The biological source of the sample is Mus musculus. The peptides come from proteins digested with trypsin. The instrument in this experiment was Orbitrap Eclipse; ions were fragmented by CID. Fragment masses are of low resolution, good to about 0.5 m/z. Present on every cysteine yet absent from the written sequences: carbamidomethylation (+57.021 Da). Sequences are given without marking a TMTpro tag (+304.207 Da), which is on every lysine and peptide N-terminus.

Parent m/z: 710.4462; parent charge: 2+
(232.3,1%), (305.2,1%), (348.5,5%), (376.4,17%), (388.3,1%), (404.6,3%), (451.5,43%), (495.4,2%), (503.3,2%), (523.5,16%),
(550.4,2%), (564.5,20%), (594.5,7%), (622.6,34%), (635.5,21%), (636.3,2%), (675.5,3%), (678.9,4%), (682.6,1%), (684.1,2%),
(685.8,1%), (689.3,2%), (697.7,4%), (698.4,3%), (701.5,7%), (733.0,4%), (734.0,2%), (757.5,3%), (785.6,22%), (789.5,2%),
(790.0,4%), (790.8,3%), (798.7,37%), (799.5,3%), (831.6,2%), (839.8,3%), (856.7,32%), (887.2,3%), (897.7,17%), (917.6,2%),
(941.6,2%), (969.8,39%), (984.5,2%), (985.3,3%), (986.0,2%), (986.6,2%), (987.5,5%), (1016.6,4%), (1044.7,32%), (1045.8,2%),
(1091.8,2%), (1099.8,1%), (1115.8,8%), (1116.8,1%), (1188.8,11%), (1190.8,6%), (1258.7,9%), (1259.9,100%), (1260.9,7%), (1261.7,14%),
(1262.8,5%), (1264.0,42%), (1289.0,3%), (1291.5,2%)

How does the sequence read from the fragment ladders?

Given a precursor m/z of 710.4462 and a charge of 2+, the neutral mass equals 1418.878 Da.

We read the y series from the C-terminus, starting from water plus a proton (19.018):
y1 451.5: +432.5 = K(+304.21)
y2 564.5: +113.0 = L/I
y3 635.5: +71.0 = A
y4 798.7: +163.2 = Y
y5 897.7: +99.0 = V
y6 1044.7: +147.0 = F
Subtracting the last y ion from MH+: 375.2 = A with the terminal +304.21

b ions, from the N-terminus, starting at a proton (1.007):
b1 376.4: +375.4 = A with the terminal +304.21
b2 523.5: +147.1 = F
b3 622.6: +99.1 = V
b4 785.6: +163.0 = Y
b5 856.7: +71.1 = A
b6 969.8: +113.1 = L/I
MH+ - H2O - last b ion: 432.1 = K(+304.21)

The peptide matched here is AFVYAIK; its mass is calculated as 1418.878 Da. The mass differences alone cannot distinguish L from I.

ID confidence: very strong
Assignments: {"451.5": "y1", "564.5": "y2", "635.5": "y3", "798.7": "y4", "897.7": "y5", "1044.7": "y6", "376.4": "b1", "523.5": "b2", "622.6": "b3", "785.6": "b4", "856.7": "b5", "969.8": "b6", "348.5": "a1", "594.5": "a3", "757.5": "a4", "701.5": "prec-18(2+)", "799.5": "y4 isotope", "1045.8": "y6 isotope"}